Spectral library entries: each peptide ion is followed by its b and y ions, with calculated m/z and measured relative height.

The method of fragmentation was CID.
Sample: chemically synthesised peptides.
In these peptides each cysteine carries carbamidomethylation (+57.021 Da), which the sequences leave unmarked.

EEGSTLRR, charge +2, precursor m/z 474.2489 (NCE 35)
<pre>
175.12   21 "y1",
259.09   10 "b2",
316.70   3 "y5²⁺",
345.21   100 "y6²⁺",
387.19   24 "b7²⁺",
403.15   3 "b4",
409.73   66 "y7²⁺",
444.30   7 "y3",
689.41   21 "y6",
773.38   17 "b7"
</pre>

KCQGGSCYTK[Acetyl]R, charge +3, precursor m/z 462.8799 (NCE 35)
<pre>
175.12   3 "y1",
223.64   6 "y3²⁺",
289.13   2 "b2",
305.17   15 "y4²⁺",
309.64   12 "b6²⁺",
345.22   9 "y2",
385.19   22 "y5²⁺",
389.65   22 "b7²⁺",
417.19   7 "b3",
428.70   12 "y6²⁺",
446.27   44 "y3",
457.21   100 "y7²⁺",
471.18   3 "b8²⁺",
485.72   5 "y8²⁺",
521.71   4 "b9²⁺",
531.23   6 "b5",
549.75   5 "y9²⁺",
606.76   6 "b10²⁺",
609.34   54 "y4",
618.27   13 "b6",
629.77   3 "y10²⁺",
769.37   3 "y5",
778.30   8 "b7",
941.36   1 "b8"
</pre>

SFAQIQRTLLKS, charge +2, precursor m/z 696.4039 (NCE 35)
<pre>
234.14   8 "y2",
235.11   5 "b2",
306.14   4 "b3",
347.23   5 "y3",
416.23   3 "b7²⁺",
434.20   4 "b4",
460.31   2 "y4",
466.75   4 "b8²⁺",
523.29   4 "b9²⁺",
543.84   5 "y9²⁺",
547.29   5 "b5",
561.36   4 "y5",
579.35   18 "y10²⁺",
643.88   10 "b11²⁺",
652.89   23 "y11²⁺",
675.35   3 "b6",
717.46   8 "y6",
831.45   10 "b7",
845.52   16 "y7",
932.49   10 "b8",
958.60   11 "y8",
1045.58   50 "b9",
1086.66   3 "y9",
1157.70   4 "y10",
1158.66   100 "b10"
</pre>

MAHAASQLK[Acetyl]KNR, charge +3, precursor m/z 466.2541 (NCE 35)
<pre>
175.12   6 "y1",
203.08   3 "b2",
209.13   6 "y3²⁺",
289.16   6 "y2",
340.14   23 "b3",
350.73   6 "y5²⁺",
411.18   13 "b4",
417.26   13 "y3",
458.27   16 "y7²⁺",
493.79   32 "y8²⁺",
529.31   100 "y9²⁺",
569.25   10 "b6",
587.36   10 "y4",
597.84   35 "y10²⁺",
611.82   6 "b11²⁺",
633.36   42 "y11²⁺",
697.31   3 "b7"
</pre>

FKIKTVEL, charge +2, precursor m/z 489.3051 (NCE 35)
<pre>
259.18   3 "b4²⁺",
261.14   5 "y2",
276.17   36 "b2",
359.24   2 "b6²⁺",
360.21   1 "y3",
389.25   14 "b3",
415.77   12 "y7²⁺",
423.76   51 "b7²⁺",
461.26   5 "y4",
517.35   5 "b4",
589.36   24 "y5",
618.40   2 "b5",
702.44   100 "y6",
717.47   17 "b6",
830.53   2 "y7",
846.51   21 "b7"
</pre>

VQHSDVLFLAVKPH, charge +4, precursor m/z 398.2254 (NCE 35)
<pre>
156.08   4 "y1",
183.10   2 "b3²⁺",
226.62   3 "b4²⁺",
228.13   3 "b2",
240.65   6 "y4²⁺",
253.13   14 "y2",
276.17   18 "y5²⁺",
284.13   27 "b5²⁺",
308.86   13 "y8³⁺",
332.71   19 "y6²⁺",
333.66   16 "b6²⁺",
341.88   8 "y9³⁺",
365.19   11 "b3",
380.23   37 "y10³⁺",
381.22   20 "y3",
406.24   36 "y7²⁺",
409.24   2 "y11³⁺",
452.23   3 "b4",
454.92   29 "y12³⁺",
462.79   100 "y8²⁺",
463.74   27 "b8²⁺",
480.29   42 "y4",
497.61   36 "y13³⁺",
512.32   37 "y9²⁺",
520.28   10 "b9²⁺",
551.33   59 "y5",
555.80   2 "b10²⁺",
567.25   21 "b5",
569.83   9 "y10²⁺",
613.35   11 "y11²⁺",
664.41   20 "y6",
666.32   14 "b6",
681.88   1 "y12²⁺",
779.40   8 "b7",
811.48   4 "y7",
926.47   4 "b8"
</pre>

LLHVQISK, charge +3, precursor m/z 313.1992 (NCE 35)
<pre>
147.11   2 "y1",
227.18   2 "b2",
234.14   5 "y2",
287.68   6 "y5²⁺",
296.18   7 "b5²⁺",
347.23   10 "y3",
352.73   1 "b6²⁺",
356.21   18 "y6²⁺",
364.23   6 "b3",
412.75   100 "y7²⁺",
475.29   3 "y4",
574.36   4 "y5",
591.36   2 "b5"
</pre>

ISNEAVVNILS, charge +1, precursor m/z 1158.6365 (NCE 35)
<pre>
614.31   8 "b6",
644.40   1 "y6",
713.38   12 "b7",
827.43   19 "b8",
940.51   100 "b9",
958.52   1 "y9",
1053.59   87 "b10"
</pre>

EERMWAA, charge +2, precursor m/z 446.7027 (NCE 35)
<pre>
161.09   30 "y2",
259.09   4 "b2",
347.17   11 "y3",
366.66   5 "b5²⁺",
402.18   100 "b6²⁺",
415.19   5 "b3",
478.21   2 "y4",
546.23   6 "b4",
634.31   6 "y5",
732.31   17 "b5",
763.36   1 "y6",
803.35   10 "b6"
</pre>

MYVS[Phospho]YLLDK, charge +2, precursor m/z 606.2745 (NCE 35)
<pre>
244.66   2 "y4²⁺",
262.14   9 "y2",
295.11   38 "b2",
375.22   16 "y3",
394.18   21 "b3",
409.69   1 "y6²⁺",
459.22   100 "y7²⁺",
488.31   11 "y4",
540.75   15 "y8²⁺",
561.18   3 "b4",
651.37   10 "y5",
724.24   5 "b5",
818.37   37 "y6",
837.33   3 "b6",
917.44   56 "y7",
950.41   3 "b7",
1065.44   9 "b8",
1080.50   15 "y8"
</pre>

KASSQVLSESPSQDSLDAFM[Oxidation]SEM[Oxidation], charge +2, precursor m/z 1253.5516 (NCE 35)
<pre>
382.13   3 "y3",
502.26   4 "b5",
529.16   7 "y4",
601.33   11 "b6",
676.23   15 "y5",
714.41   36 "b7",
747.27   12 "y6",
766.37   3 "b15²⁺",
801.45   11 "b8",
862.30   14 "y7",
915.94   3 "b18²⁺",
930.49   59 "b9",
975.38   15 "y8",
989.47   11 "b19²⁺",
1017.52   100 "b10",
1062.41   19 "y9",
1106.51   8 "b21²⁺",
1114.57   7 "b11",
1171.03   27 "b22²⁺",
1177.44   11 "y10",
1201.61   11 "b12",
1305.50   4 "y11",
1329.66   22 "b13",
1392.53   3 "y12",
1444.69   24 "b14",
1489.58   81 "y13",
1531.72   11 "b15",
1576.61   63 "y14",
1644.81   23 "b16",
1705.66   12 "y15",
1759.83   28 "b17",
1792.69   39 "y16",
1830.87   22 "b18",
1905.77   9 "y17",
1977.94   23 "b19"
</pre>

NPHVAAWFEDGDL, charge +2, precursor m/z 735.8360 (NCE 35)
<pre>
247.13   2 "y2",
419.18   3 "y4",
448.23   2 "b4",
519.27   5 "b5",
526.75   1 "b9²⁺",
548.22   6 "y5",
584.26   4 "b10²⁺",
590.30   11 "b6",
612.78   12 "b11²⁺",
670.29   100 "b12²⁺",
678.81   8 "y12²⁺",
695.29   24 "y6",
776.38   28 "b7",
881.37   7 "y7",
923.45   13 "b8",
952.40   4 "y8",
1023.44   1 "y9",
1052.49   10 "b9",
1167.52   3 "b10",
1224.54   24 "b11",
1339.57   2 "b12"
</pre>